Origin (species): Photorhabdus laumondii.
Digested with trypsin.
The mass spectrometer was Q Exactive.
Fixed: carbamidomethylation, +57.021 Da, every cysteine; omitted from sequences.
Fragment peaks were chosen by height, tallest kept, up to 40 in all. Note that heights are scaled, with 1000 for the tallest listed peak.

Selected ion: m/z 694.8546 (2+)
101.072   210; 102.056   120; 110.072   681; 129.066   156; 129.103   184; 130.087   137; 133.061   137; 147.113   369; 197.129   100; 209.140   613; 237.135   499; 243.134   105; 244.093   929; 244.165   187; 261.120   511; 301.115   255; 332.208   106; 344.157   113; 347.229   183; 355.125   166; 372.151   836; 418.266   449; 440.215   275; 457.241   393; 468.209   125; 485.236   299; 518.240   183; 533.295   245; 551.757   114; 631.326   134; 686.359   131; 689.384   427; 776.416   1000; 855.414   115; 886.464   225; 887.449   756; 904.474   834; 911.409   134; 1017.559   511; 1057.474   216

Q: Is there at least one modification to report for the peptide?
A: No modifications to list.

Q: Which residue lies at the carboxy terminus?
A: It is lysine (K).

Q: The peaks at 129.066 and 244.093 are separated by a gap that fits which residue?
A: The step is 115.027; aspartate (D) has residue mass 115.027 and matches it.

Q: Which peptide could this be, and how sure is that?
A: AGDQIQSGVDASIK, secure

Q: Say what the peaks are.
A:
| m/z | ion |
|---|---|
| 101.072 | a(2) |
| 129.066 | b(2) |
| 129.103 | y(1)-H2O |
| 130.087 | y(1)-NH3 |
| 147.113 | y(1) |
| 244.093 | b(3) |
| 301.115 | internal-GDQ |
| 344.157 | a(4) |
| 347.229 | y(3) |
| 355.125 | b(4)-NH3 |
| 372.151 | b(4) |
| 418.266 | y(4) |
| 457.241 | a(5) |
| 468.209 | b(5)-NH3 |
| 485.236 | b(5) |
| 533.295 | y(5) |
| 689.384 | y(7) |
| 776.416 | y(8) |
| 886.464 | y(9)-H2O |
| 887.449 | y(9)-NH3 |
| 904.474 | y(9) |
| 1017.559 | y(10) |
Likely also present: HVLEESSELSDSHINCPK (3+), giving b(2) 237.135, y(2) 244.165, y(4) 518.240, y(5) 631.326, y(7) 855.414, b(8) 911.409, y(9) 1057.474